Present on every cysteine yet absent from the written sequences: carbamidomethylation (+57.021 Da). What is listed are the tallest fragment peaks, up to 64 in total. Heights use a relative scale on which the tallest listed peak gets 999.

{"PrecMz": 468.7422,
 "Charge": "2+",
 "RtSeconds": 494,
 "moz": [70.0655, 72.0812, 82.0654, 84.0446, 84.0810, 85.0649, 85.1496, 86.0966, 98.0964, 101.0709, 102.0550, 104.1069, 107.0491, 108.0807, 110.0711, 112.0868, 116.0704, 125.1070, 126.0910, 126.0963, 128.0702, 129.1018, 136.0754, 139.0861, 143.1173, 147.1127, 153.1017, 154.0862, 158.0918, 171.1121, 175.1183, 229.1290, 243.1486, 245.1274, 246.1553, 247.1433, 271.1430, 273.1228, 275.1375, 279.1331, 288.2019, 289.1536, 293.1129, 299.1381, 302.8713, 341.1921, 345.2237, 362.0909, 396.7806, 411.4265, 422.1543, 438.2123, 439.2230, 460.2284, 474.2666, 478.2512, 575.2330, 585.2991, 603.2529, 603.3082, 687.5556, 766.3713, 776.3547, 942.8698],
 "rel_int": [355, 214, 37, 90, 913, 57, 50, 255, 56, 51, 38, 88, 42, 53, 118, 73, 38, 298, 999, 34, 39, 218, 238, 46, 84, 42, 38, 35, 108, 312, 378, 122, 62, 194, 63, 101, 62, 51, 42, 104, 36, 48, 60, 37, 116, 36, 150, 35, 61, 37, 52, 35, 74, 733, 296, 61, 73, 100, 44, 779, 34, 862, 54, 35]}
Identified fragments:
72.0812  immonium V
84.0446  immonium E-H2O
84.0810  immonium K-NH3
102.0550  immonium E
112.0868  immonium R-NH3
136.0754  immonium Y
143.1173  a1
158.0918  y1-NH3
171.1121  b1
175.1183  y1
229.1290  y2-NH3
246.1553  y2
293.1129  int YE
345.2237  y3
422.1543  int YEE
460.2284  p-NH3^2+
474.2666  y4
575.2330  b4-NH3
585.2991  y5-H2O
603.3082  y5
766.3713  y6
Candidate peptides: {"[Acetyl]-KYEEVAR": "90%", "K[Acetyl]YEEVAR": "5%"}
The site of the modification is ambiguous.
Formula: C41H65N11O14
Calculated monoisotopic mass: 935.4712 Da
Matched intensity: 57%
Residues whose order the peaks leave open: none

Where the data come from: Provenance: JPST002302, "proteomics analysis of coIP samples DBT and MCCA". Derived from Mus musculus. Recorded for this sample: genotype: wild type; treatment: IgG control pull-down. Proteolysis was carried out with trypsin. The spectra come from Q Exactive, and fragmentation was by HCD.